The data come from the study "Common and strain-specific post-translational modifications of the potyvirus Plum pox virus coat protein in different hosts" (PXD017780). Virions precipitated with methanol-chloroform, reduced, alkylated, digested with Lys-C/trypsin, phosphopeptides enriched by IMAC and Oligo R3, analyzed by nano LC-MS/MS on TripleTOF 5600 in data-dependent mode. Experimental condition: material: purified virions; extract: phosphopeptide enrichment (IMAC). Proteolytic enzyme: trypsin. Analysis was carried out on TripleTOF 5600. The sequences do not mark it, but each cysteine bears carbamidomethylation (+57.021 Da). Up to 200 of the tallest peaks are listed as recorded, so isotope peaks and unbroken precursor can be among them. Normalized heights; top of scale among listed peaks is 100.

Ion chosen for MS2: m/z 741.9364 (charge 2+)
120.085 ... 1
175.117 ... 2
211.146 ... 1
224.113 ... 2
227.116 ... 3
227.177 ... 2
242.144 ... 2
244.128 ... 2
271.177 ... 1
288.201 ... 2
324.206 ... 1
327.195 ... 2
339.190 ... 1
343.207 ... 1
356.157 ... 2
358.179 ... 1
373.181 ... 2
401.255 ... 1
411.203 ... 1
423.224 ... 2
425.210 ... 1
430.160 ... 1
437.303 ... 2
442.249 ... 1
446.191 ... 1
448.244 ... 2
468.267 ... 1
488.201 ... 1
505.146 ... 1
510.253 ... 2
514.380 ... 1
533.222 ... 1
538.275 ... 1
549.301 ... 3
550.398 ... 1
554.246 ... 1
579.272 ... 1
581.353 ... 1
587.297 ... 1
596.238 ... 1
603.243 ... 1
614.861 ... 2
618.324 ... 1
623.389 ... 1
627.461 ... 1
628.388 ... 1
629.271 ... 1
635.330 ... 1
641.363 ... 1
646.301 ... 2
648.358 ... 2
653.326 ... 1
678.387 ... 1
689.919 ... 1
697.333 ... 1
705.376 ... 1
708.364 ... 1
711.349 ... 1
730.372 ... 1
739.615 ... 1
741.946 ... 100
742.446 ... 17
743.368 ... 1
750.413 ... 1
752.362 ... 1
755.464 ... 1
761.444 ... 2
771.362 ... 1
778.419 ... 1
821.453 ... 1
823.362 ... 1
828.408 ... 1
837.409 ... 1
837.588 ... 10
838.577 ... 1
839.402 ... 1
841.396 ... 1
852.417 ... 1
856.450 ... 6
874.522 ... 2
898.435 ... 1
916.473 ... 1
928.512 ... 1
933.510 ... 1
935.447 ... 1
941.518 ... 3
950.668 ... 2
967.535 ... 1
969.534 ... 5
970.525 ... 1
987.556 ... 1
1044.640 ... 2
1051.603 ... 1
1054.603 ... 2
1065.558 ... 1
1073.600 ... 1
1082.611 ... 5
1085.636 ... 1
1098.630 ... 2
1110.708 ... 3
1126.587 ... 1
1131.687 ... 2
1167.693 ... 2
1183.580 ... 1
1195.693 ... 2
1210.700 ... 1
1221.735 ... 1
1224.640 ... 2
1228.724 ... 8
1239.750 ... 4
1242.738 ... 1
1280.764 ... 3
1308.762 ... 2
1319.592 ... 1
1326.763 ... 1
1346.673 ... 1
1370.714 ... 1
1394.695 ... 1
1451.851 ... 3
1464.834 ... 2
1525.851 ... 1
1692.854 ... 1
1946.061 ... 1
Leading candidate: SRECLPLILILR
Match confidence: 0.50
Runners-up: SRECLPLILIIR [0.50]
Leucine and isoleucine cannot be told apart here.
Observed mass: 1481.858 Da
Assigned peaks, taking the likeliest candidate: y1 (175.117); y2 (288.201); y4 (514.380); y5 (627.461); y7 (837.588); y8 (950.668); y9 (1110.708); y10 (1239.750); b3 (373.181); b4 (533.222); b5 (646.301); b7 (856.450); b8 (969.534); b9 (1082.611); b10 (1195.693); b11 (1308.762); y2-17 (271.177); y10-18 (1221.735); y11-17^2+ (689.919); b2-17 (227.116); b3-17 (356.157); b5-17 (629.271); b7-17 (839.402); a10 (1167.693); parent^2+ (741.946); PLILI internal (550.398); parent^2+ iso1 (742.446)